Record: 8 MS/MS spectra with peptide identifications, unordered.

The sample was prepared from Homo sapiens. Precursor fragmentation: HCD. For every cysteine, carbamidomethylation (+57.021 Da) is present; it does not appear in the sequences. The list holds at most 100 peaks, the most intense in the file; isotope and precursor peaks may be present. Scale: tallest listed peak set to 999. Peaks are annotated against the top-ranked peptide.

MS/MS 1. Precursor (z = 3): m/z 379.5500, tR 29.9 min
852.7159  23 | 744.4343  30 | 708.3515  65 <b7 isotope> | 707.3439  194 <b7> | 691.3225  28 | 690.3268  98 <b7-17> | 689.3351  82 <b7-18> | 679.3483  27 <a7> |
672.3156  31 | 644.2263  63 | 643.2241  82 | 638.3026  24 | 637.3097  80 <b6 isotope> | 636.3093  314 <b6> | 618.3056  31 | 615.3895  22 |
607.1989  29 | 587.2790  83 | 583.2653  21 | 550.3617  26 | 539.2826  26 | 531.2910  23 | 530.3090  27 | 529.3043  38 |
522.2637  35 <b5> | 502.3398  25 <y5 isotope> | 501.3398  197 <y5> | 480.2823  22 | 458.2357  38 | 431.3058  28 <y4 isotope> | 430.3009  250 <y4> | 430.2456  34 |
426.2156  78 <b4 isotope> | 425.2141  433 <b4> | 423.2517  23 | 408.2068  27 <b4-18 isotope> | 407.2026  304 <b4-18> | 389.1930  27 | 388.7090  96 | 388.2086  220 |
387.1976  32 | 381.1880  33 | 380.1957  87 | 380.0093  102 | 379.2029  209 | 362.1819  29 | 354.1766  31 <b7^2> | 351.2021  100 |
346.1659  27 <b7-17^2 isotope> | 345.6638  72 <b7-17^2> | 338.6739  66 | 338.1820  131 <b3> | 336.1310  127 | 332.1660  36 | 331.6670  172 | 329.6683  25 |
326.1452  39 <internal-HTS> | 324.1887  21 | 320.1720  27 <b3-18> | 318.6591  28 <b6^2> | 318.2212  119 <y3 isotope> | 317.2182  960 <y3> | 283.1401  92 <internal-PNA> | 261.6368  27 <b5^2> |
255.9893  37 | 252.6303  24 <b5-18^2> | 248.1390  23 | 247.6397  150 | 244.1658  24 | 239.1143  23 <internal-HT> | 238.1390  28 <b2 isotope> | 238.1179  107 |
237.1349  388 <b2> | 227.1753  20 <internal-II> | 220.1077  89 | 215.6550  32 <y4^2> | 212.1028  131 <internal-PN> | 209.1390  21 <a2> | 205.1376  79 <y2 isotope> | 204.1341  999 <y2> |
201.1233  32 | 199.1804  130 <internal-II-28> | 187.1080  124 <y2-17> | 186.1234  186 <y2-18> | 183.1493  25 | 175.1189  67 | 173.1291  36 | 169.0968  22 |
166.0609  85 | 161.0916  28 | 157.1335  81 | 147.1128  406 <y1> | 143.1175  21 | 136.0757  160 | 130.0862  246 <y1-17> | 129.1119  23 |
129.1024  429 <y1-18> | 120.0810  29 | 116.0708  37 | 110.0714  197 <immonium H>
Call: VHTSPNAIIGK
Posterior probability: 0.90
Molecular formula: C50H85N15O15
Share of listed intensity explained: 69%
Neutral mass: 1135.628 Da

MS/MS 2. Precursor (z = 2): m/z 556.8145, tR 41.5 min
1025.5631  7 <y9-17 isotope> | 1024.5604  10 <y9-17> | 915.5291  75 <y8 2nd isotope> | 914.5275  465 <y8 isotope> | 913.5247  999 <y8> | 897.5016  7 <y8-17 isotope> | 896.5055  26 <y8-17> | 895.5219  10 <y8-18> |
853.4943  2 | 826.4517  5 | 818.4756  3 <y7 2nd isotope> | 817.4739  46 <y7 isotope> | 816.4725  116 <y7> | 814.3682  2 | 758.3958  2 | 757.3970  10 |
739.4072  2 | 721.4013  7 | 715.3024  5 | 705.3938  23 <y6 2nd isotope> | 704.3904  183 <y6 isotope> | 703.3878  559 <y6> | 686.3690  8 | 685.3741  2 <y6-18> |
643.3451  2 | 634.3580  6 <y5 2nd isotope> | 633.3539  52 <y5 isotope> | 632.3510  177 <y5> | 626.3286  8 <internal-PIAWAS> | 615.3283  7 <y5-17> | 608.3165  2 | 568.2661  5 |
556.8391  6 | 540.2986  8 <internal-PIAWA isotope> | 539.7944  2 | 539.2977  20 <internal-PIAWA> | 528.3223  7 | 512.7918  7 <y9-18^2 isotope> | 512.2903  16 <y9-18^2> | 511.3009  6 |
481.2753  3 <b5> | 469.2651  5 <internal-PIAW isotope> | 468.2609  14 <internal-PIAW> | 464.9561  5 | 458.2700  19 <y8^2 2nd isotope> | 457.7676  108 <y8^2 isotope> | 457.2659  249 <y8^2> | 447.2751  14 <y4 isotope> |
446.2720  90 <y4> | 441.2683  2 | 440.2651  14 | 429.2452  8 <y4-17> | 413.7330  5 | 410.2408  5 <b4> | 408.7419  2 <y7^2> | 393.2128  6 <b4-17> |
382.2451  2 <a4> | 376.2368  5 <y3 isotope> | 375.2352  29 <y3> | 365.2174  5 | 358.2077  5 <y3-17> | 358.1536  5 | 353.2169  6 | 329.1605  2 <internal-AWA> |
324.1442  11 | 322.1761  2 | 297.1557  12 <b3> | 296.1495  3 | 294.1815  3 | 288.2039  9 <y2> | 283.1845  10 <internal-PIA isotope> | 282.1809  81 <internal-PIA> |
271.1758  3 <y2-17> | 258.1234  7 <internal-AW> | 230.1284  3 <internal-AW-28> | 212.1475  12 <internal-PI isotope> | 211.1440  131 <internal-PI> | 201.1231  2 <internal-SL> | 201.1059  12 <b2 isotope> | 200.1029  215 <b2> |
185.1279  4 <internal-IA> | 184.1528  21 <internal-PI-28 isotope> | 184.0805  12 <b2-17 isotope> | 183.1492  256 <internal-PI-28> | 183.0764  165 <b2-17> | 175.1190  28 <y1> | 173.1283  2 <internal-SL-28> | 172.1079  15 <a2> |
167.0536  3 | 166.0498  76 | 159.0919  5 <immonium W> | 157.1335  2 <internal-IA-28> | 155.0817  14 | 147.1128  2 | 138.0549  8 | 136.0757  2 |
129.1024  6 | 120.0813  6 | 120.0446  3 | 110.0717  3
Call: AQPIAWASLR
Posterior probability: 0.99
Molecular formula: C51H81N15O13
Share of listed intensity explained: 95%
Protein match: Zinc finger protein SNAI1 (SNAI1, O95863)
Organism: Homo sapiens
Neutral mass: 1111.614 Da

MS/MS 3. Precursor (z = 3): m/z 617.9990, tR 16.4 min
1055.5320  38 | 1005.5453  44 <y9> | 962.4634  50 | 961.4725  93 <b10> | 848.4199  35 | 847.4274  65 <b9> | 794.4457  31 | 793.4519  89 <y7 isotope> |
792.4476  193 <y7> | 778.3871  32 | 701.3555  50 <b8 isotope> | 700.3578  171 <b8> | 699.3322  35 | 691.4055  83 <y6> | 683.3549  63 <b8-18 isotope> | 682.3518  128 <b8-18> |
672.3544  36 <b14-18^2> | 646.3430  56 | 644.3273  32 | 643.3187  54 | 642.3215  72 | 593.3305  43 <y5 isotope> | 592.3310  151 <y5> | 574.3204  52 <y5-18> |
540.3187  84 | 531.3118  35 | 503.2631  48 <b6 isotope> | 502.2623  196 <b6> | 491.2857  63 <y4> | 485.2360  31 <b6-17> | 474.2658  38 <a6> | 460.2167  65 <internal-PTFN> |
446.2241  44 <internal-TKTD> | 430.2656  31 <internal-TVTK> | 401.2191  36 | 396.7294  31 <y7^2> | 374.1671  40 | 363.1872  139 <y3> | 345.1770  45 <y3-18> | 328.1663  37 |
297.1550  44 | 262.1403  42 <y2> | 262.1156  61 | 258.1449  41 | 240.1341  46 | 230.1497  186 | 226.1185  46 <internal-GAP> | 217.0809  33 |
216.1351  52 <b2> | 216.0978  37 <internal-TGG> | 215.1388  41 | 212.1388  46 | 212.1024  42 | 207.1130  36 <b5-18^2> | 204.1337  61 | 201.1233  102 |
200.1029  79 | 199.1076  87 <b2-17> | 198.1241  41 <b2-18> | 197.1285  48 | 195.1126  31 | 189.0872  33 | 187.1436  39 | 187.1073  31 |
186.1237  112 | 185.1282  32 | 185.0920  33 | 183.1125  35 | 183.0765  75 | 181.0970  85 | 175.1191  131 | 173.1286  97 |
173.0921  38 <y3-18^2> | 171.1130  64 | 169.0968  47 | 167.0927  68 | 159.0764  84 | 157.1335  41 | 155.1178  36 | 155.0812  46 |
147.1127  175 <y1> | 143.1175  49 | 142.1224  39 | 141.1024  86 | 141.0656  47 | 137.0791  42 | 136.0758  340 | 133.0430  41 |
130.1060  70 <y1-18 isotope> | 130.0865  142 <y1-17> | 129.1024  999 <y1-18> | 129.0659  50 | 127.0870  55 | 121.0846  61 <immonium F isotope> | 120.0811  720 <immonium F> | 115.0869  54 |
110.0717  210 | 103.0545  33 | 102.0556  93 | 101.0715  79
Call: KSTGGAPTFNVTVTKTDK
Posterior probability: 0.99
Molecular formula: C80H134N22O28
Share of listed intensity explained: 54%
Protein match: Profilin-1 (PFN1, P07737)
Organism: Homo sapiens
Neutral mass: 1850.975 Da

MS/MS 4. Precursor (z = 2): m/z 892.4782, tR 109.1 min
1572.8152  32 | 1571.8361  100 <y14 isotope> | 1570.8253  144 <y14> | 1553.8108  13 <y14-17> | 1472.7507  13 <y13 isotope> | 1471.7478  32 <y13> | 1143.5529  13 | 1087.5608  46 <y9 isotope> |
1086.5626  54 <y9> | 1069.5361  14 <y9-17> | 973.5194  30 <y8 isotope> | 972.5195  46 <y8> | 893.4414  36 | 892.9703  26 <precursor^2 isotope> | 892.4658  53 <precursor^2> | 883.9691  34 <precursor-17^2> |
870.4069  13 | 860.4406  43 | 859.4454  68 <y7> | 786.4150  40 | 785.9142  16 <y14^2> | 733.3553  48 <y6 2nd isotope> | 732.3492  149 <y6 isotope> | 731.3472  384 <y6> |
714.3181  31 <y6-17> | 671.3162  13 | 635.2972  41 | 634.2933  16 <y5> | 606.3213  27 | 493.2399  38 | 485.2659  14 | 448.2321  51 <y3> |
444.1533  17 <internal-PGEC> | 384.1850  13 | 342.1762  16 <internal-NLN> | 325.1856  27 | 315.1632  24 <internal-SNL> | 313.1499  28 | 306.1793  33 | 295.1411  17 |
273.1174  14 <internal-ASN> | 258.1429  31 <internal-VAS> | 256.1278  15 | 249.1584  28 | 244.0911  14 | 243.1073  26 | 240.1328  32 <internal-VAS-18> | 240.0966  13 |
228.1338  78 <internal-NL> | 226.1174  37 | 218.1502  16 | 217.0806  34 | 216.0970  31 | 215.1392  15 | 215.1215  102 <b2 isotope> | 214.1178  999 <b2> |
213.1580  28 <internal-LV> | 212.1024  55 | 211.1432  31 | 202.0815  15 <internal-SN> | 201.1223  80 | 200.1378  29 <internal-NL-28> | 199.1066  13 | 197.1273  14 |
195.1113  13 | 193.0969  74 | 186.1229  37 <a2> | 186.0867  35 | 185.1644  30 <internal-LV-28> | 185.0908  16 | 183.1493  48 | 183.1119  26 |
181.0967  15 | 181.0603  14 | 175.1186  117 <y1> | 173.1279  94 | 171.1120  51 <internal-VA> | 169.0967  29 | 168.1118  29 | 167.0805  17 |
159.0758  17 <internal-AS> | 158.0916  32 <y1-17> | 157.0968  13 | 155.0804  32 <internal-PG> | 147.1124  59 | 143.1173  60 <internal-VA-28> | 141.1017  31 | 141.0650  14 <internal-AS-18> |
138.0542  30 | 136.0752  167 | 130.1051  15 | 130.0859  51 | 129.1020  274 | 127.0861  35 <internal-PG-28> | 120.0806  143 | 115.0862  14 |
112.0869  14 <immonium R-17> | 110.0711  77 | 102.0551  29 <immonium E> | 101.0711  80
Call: [Carbamyl]-GLVASNLNLKPGECLR
Posterior probability: 0.99
Molecular formula: C75H130N24O24S
Share of listed intensity explained: 59%
Protein match: Galectin-1 (LGALS1, P09382)
Organism: Homo sapiens
Neutral mass: 1782.942 Da

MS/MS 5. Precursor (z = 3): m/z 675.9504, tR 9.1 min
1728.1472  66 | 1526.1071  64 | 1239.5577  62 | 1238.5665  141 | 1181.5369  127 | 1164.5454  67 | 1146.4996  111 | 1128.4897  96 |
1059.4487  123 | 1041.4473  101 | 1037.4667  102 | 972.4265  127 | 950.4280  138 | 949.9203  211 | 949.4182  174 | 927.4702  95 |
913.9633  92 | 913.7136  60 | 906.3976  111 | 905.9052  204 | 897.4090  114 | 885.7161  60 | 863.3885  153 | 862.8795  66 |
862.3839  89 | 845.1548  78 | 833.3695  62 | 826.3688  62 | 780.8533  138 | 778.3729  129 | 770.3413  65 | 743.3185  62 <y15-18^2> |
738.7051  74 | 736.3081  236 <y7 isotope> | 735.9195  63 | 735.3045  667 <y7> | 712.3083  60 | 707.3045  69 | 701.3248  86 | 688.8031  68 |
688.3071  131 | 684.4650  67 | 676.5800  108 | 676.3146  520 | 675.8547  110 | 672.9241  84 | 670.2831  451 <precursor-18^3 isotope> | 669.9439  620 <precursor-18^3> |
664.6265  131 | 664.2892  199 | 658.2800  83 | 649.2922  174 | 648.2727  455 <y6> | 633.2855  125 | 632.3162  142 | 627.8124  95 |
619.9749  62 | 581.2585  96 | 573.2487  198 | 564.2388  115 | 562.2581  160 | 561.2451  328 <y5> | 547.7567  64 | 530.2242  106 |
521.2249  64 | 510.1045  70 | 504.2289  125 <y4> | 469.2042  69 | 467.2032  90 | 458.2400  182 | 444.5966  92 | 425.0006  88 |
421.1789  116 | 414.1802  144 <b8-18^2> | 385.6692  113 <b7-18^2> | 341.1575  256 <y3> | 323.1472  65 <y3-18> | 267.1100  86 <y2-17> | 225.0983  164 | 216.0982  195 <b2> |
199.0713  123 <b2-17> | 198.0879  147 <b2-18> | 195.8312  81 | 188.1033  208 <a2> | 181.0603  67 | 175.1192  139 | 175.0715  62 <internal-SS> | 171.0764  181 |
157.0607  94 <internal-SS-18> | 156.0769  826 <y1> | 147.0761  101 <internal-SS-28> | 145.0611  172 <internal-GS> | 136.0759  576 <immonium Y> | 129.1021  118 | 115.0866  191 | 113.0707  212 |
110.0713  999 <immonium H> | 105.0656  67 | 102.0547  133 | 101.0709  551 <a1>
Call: QSSYGQHGSGSSQSSGYGQH
Posterior probability: 0.90
Molecular formula: C81H116N28O34
Share of listed intensity explained: 47%
Protein match: Filaggrin-2 (FLG2, Q5D862)
Organism: Homo sapiens
Neutral mass: 2024.829 Da

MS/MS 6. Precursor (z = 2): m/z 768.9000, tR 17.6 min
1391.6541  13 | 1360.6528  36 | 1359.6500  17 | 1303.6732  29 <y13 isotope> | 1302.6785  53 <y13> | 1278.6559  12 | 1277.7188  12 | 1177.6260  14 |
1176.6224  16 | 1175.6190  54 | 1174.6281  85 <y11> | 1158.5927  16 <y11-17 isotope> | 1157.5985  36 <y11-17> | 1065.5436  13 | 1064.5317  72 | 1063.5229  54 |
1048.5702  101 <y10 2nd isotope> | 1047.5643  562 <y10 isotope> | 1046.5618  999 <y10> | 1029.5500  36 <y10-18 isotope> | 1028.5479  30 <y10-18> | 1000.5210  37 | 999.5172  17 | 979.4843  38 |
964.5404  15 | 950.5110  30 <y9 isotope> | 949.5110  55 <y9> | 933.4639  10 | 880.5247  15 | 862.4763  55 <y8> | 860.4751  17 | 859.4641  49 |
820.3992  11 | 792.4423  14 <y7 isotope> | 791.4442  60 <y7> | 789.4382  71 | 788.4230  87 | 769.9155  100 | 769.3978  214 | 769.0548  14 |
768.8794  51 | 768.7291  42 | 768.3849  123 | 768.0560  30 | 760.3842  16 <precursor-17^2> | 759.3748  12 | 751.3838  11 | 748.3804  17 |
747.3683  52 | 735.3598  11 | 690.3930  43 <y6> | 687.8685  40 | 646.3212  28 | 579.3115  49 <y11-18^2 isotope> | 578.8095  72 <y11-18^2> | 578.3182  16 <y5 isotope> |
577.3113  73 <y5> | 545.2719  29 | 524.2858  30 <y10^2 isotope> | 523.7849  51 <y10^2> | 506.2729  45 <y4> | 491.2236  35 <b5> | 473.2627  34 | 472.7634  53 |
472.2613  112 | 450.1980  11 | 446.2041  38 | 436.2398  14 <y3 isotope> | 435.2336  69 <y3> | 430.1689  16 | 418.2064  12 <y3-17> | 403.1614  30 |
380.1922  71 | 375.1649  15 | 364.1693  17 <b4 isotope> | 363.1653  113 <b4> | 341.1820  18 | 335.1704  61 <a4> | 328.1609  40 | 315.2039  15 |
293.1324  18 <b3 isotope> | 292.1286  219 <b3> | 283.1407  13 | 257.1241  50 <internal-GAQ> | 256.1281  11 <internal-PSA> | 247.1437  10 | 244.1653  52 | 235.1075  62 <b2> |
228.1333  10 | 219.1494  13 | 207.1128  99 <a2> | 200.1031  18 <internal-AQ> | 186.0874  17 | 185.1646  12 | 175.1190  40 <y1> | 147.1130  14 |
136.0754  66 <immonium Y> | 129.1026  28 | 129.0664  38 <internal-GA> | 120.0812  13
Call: AYGAQPSATLAAPYR
Posterior probability: 0.90
Molecular formula: C69H105N19O21
Share of listed intensity explained: 63%
Protein match: RNA-binding protein 14 (RBM14, Q96PK6)
Organism: Homo sapiens
Neutral mass: 1535.785 Da

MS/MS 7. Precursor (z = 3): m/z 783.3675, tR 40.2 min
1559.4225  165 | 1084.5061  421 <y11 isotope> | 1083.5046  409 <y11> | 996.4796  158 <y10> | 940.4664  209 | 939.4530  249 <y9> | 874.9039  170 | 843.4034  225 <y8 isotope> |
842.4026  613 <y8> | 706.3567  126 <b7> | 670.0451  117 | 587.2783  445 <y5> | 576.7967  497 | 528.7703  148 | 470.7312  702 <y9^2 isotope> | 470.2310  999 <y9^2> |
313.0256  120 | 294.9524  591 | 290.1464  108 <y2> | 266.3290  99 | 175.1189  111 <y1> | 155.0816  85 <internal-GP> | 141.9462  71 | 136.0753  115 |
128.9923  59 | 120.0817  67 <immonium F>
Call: VMSAFGLTDDQVSGPPSAPAEDR picked at isotope +1
Posterior probability: 0.90
Molecular formula: C99H155N27O37S
Share of listed intensity explained: 67%
Protein match: Protein TFG (TFG, Q92734)
Organism: Homo sapiens
Neutral mass: 2347.081 Da (M+1 peak)

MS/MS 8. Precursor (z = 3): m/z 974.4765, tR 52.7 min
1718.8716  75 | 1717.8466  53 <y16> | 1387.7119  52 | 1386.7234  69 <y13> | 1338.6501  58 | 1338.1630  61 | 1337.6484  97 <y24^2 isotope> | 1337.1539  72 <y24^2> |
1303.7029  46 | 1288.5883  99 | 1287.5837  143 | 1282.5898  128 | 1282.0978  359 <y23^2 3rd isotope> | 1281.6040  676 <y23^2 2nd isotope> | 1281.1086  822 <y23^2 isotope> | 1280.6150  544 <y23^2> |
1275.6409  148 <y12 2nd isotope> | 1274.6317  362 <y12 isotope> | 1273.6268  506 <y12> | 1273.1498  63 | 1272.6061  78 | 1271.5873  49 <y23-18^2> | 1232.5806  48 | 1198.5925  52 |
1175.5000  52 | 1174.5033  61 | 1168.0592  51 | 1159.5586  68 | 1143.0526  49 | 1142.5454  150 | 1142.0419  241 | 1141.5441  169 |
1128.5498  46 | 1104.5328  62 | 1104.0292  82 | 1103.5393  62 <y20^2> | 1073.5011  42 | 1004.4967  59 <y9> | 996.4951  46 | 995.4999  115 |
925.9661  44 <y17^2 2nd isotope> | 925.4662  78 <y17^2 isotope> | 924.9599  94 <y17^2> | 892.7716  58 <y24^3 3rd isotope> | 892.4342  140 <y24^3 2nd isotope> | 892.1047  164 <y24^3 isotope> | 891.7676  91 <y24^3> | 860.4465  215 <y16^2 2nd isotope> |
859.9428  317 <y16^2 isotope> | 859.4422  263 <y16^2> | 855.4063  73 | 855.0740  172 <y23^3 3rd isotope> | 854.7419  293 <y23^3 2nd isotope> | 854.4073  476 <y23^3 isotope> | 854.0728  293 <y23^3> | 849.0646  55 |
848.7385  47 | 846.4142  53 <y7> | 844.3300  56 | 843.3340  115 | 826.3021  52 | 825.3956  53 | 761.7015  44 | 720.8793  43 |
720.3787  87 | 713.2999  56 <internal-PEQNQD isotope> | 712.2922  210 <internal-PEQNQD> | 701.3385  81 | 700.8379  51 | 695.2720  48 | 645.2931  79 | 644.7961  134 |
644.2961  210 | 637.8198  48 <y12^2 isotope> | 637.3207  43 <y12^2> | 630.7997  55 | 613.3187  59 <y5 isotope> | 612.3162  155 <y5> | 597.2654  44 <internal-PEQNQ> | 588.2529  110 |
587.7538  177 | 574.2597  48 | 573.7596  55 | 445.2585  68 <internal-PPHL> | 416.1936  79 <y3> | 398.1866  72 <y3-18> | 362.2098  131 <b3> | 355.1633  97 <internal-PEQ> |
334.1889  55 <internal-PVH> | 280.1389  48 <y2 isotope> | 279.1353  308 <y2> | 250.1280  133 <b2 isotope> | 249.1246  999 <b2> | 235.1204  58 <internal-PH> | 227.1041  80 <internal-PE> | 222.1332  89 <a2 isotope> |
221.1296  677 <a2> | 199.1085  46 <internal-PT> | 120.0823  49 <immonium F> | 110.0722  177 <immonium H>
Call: TFLPEQNQDMPPHLPTASASFPVHPY
Posterior probability: 0.99
Molecular formula: C134H193N33O39S
Share of listed intensity explained: 73%
Protein match: Neurogenic differentiation factor 1 (NEUROD1, Q13562)
Organism: Homo sapiens
Neutral mass: 2920.408 Da